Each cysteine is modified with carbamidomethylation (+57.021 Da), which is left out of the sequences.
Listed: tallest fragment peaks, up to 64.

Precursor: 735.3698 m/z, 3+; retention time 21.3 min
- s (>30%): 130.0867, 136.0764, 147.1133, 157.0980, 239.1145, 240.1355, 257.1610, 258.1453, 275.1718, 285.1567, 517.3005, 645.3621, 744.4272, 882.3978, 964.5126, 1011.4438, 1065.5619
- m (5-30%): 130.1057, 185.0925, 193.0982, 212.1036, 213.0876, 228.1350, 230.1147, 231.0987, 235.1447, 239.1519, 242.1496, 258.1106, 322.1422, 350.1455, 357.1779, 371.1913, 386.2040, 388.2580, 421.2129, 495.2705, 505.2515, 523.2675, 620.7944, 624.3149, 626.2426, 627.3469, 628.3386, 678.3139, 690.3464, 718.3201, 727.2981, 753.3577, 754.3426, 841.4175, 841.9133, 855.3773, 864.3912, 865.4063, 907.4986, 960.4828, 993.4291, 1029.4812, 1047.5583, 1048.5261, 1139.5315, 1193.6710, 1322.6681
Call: GVQTHTEEEKTGYVQELQK - 99%
Modified residues: none; Molecular formula: C94H150N26O35; Mass error: +5.4 ppm; Share of listed intensity explained: 85%; Bond coverage: 17 of 18; Protein match: Follistatin-related protein 1 (Fstl1, Q62356); Location: 272-290; Precursor neutral mass: 2203.088 Da; Order taken from the database: G1-V2
Fragment annotation: 130.0867 is y1-NH3; 136.0764 is immonium Y; 147.1133 is y1; 157.0980 is b2; 212.1036 is internal QT-H2O; 213.0876 is internal TE-H2O; 228.1350 is internal VQ; 230.1147 is internal QT; 231.0987 is internal TE; 239.1145 is internal TH; 242.1496 is internal LQ; 257.1610 is a3; 258.1106 is internal QE; 258.1453 is y2-NH3; 275.1718 is y2; 285.1567 is b3; 322.1422 is internal TGY; 357.1779 is internal VQE; 371.1913 is internal QEL; 386.2040 is b4; 388.2580 is y3; 421.2129 is internal TGYV; 495.2705 is a5; 505.2515 is b5-H2O; 517.3005 is y4; 523.2675 is b5; 620.7944 is b11^2; 624.3149 is b6; 627.3469 is y5-H2O; 628.3386 is y5-NH3; 645.3621 is y5; 744.4272 is y6; 753.3577 is b7; 841.4175 is y14^2; 841.9133 is y14^2 iso1; 864.3912 is b8-H2O; 882.3978 is b8; 907.4986 is y7; 960.4828 is y16^2; 964.5126 is y8; 993.4291 is b9-H2O; 1011.4438 is b9; 1029.4812 is b18^2; 1047.5583 is y9-H2O; 1048.5261 is y9-NH3; 1065.5619 is y9; 1139.5315 is b10; 1193.6710 is y10

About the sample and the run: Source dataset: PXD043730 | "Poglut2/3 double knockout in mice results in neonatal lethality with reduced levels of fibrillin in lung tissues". The sample originates from Mus musculus. Proteins were digested with trypsin. These are HCD spectra acquired on Q Exactive.